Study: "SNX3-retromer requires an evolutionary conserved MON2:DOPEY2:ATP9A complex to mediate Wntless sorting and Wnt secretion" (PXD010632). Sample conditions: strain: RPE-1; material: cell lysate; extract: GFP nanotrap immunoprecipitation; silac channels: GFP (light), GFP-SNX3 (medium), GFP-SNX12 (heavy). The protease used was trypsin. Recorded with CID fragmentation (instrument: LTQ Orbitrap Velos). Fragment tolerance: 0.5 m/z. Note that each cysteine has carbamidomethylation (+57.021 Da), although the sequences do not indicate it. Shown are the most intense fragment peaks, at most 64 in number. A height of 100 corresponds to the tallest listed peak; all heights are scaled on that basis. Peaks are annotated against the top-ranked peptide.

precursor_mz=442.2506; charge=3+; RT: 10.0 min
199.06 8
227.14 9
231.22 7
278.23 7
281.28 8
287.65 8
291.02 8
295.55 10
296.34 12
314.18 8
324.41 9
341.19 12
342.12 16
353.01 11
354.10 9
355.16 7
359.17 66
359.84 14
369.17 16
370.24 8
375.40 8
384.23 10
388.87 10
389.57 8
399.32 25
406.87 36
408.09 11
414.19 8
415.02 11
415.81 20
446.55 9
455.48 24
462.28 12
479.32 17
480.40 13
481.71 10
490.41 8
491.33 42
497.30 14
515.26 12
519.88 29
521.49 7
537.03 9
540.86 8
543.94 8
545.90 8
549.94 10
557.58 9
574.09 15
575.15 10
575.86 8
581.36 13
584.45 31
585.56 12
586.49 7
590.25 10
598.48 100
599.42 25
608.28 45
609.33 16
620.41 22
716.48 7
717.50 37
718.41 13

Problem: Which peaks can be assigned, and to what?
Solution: 491.33 (y(4)), 620.41 (y(5) +E), 717.50 (y(6) +P), 359.17 (y(6) 2+), 515.26 (y(9) 2+ +PSQ), 598.48 (y(10) 2+ +R[Label:13C(6)15N(4)]), 608.28 (b(5)), 278.23 (b(2)-H2O), 462.28 (b(4)-H2O), 609.33 (b(5) isotope), 718.41 (y(6) isotope)

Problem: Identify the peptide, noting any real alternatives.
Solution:
#1 ER[Label:13C(6)15N(4)]PSQPEGLR[Label:13C(6)15N(4)]K[Label:13C(6)15N(2)] - 0.99